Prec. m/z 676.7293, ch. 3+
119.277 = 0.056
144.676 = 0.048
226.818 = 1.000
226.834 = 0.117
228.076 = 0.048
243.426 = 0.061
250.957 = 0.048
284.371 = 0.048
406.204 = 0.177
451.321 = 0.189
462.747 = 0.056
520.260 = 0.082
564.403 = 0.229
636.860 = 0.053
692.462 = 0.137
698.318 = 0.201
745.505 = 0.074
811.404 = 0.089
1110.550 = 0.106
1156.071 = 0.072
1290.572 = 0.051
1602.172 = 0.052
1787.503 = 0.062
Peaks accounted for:
y1 +K[TMTpro]	451.321
y2 +L	564.403
y3 +Q	692.462
b3 +[TMTpro]-DMM[Oxidation]	698.318
b4 +L	811.404
b7 +LDA	1110.550
Likeliest peptide: [TMTpro]-DMM[Oxidation]LLDALIQLK[TMTpro] (0.50); alternatively [TMTpro]-DM[Oxidation]MLLDALIQLK[TMTpro] (0.45)
Neutral mass: 2027.166 Da

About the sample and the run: The proteins were cleaved with trypsin. The instrument in this experiment was Orbitrap Fusion Lumos.